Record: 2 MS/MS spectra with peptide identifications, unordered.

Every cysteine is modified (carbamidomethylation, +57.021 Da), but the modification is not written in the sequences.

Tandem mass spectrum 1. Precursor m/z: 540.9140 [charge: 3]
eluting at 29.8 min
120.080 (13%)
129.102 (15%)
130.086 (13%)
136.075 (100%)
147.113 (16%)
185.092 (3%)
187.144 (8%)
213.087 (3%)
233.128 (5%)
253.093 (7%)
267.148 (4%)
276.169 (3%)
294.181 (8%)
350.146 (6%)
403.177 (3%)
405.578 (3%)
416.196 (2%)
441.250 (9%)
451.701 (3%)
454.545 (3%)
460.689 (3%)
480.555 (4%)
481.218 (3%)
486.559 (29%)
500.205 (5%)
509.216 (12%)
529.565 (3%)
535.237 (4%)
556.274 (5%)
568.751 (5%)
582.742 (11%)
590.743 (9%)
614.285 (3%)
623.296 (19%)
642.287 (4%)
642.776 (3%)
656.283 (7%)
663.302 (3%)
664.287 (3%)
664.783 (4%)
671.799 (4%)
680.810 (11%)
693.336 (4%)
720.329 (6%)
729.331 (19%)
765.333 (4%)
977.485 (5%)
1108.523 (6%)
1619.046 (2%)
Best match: YPDHMK[+27.9949]QHDFFK
Assignment confidence: 85%
Runners-up: none
Matched intensity: 78%
From protein: Green fluorescent protein (GFP, P42212)
Neutral mass: 1619.720 Da
What each peak is: Y immonium 136.075; y11+++ 486.559; y9++ 623.296; y11++ 729.331; y1+ 147.113; y1-H2O+ 129.102; F immonium 120.080; y1-NH3+ 130.086; y10++ 680.810; b9++ 590.743; y3+ 441.250; y2+ 294.181; DH internal 253.093; y11-H2O++ 720.329; y8+ 1108.523; PDH internal 350.146; y4+ 556.274; y7+ 977.485; a2+ 233.128; PDHMK[+27.9949]Q internal 765.333; y10-H2O++ 671.799; y5+ 693.336; precursor-NH3+++ 535.237; PD-CO internal 185.092; y9-H2O++ 614.285; PD internal 213.087; y2-H2O+ 276.169; MK[+27.9949]Q internal 416.196

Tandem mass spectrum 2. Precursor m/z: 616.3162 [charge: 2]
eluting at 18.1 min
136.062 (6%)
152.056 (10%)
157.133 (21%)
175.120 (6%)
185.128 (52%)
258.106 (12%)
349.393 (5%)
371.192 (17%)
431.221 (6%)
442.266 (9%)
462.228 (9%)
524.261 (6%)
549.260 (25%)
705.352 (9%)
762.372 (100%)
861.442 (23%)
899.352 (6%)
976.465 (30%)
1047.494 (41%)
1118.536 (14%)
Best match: LAADVGK[+27.9949]SGTER
Assignment confidence: 90%
Runners-up: none
Matched intensity: 91%
From protein: ADP/ATP translocase 3 (SLC25A6, P12236)
Neutral mass: 1230.618 Da
What each peak is: y7+ 762.372; b2+ 185.128; y10+ 1047.494; y9+ 976.465; y5+ 549.260; y8+ 861.442; a2+ 157.133; b4+ 371.192; y11+ 1118.536; AAD internal 258.106; y6+ 705.352; y4+ 462.228; y8++ 431.221; y10++ 524.261; y1+ 175.120

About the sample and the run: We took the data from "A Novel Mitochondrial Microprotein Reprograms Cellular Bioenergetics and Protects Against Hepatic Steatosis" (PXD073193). The sample material stems from Homo sapiens. The study looks for proteins that interact with MNP33, a newly found 28-amino-acid mitochondrial microprotein that protects against hepatic steatosis. Proteins were immunoprecipitated from human cells, run on a gel, and excised bands were analysed by LC-MS/MS in duplicate experiments. The sample: extract: immunoprecipitate, in-gel tryptic digest. Digested with trypsin. The measurements used Orbitrap Exploris 480 as the mass spectrometer and HCD for fragmentation.